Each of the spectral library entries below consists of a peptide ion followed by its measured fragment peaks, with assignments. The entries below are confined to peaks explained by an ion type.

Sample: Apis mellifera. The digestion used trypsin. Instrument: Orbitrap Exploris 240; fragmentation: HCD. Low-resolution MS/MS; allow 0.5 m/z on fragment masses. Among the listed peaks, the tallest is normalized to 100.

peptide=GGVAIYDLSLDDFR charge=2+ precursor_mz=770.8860
  214.15  100 = b3
  322.28  96 = y2
  136.15  88 = Imm-Y
  285.23  81 = b4
  157.25  32 = y1-18
  175.17  31 = y1
  1143.69  29 = y9
  437.26  27 = y3
  257.18  22 = a4
  865.46  20 = y7
  752.43  19 = y6
Posterior probability: 99%

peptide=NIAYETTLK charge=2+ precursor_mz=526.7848
  200.22  100 = a2
  136.13  49 = Imm-Y
  228.20  27 = b2
  147.17  21 = y1
  129.15  20 = y1-18
  260.24  15 = y2
  243.21  11 = y2-17
  299.27  11 = b3
  211.20  9 = b2-17
Posterior probability: 95%

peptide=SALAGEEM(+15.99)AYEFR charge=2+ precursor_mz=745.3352
  272.27  100 = b3
  159.21  86 = b2
  322.25  58 = y2
  136.13  54 = Imm-Y
  175.20  50 = y1
  157.18  45 = y1-18
  131.25  41 = a2
  685.43  38 = y5
  614.41  36 = y4
  451.29  34 = y3
  1147.64  34 = y9
  244.22  26 = a3
  372.25  23 = a5
  666.45  22 = y11^2
Posterior probability: 99%